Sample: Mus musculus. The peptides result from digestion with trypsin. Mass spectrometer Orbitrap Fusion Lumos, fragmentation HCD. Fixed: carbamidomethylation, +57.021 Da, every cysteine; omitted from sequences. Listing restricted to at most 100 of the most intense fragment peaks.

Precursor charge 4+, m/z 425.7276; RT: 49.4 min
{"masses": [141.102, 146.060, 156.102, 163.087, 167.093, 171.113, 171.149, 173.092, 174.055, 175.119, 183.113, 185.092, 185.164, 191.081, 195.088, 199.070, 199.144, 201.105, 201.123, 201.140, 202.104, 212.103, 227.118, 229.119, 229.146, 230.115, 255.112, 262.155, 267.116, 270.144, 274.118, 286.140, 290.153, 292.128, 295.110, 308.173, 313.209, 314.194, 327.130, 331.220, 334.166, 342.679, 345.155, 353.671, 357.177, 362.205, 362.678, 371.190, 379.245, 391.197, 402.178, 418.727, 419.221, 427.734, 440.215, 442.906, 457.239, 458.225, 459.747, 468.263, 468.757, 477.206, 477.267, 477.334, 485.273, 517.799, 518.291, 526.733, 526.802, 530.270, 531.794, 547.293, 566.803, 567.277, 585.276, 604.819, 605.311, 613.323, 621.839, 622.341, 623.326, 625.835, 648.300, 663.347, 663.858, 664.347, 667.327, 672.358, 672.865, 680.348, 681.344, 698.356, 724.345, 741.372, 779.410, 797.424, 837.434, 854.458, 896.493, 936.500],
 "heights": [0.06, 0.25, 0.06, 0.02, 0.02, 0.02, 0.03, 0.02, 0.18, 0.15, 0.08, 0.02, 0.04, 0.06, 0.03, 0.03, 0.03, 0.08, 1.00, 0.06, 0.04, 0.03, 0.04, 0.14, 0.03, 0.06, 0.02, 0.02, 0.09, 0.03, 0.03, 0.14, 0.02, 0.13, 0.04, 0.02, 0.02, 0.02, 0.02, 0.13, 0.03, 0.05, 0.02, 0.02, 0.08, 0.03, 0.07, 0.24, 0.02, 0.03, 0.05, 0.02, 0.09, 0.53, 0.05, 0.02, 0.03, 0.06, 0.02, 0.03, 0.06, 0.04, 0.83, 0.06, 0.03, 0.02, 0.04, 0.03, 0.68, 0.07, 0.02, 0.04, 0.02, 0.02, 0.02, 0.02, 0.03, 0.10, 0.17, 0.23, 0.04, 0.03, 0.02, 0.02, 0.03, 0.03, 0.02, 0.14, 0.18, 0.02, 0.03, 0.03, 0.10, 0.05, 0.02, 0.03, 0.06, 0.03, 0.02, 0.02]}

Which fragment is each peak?
| m/z | ion |
|---|---|
| 201.12 | a2 |
| 477.27 | y8^2 |
| 526.80 | y9^2 |
| 427.73 | y7^2 |
| 371.19 | y6^2 |
| 622.34 | y10^2 iso1 |
| 672.87 | y11^2 iso1 |
| 621.84 | y10^2 |
| 175.12 | y1 |
| 286.14 | b3 |
| 672.36 | y11^2 |
| 229.12 | b2 |
| 292.13 | int. TW[Trp->Kynurenin] |
| 331.22 | y2 |
| 613.32 | y10-17^2 |
| 724.35 | y6-17 |
| 419.22 | y7-17^2 |
| 357.18 | b4 |
| 530.27 | y4-17 |
| 362.68 | y6-17^2 |
| 230.12 | int. GAT |
| 458.23 | b5 |
| 468.76 | y8-17^2 |
| 837.43 | y7-17 |
| 342.68 | y5^2 |
| 741.37 | y6 |
| 440.22 | b5-18 |
| 547.29 | y4 |
| 518.29 | y9-17^2 |
| 171.15 | int. VV-28 |
| 334.17 | y5-17^2 |
| 391.20 | int. TW[Trp->Kynurenin]V |
| 212.10 | int. GAT-18 |
| 274.12 | int. TW[Trp->Kynurenin]-18 |
| 195.09 | int. GH |
| 854.46 | y7 |
| 199.14 | int. VV |
| 468.26 | y8-18^2 |
| 173.09 | int. AT |
| 313.21 | y2-18 |
| 418.73 | y7-18^2 |
| 308.17 | int. LGH |
| 517.80 | y9-18^2 |
| 648.30 | b6 |
| 171.11 | int. LG |
| 667.33 | y5-17 |
| 936.50 | y8-17 |
| 167.09 | int. GH-28 |
| 314.19 | y2-17 |

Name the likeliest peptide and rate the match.
* DLGATW[Trp->Kynurenin]VVLGHSERR 90%

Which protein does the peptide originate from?
Triosephosphate isomerase (Tpi1, P17751), residues 86 to 100.

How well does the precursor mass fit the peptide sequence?
Error in ppm: +0.7 (calculated m/z 425.7273).

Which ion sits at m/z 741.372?
The peak at m/z 741.372 belongs to y6, i.e. the last 6 residues (GHSERR), charge 1+.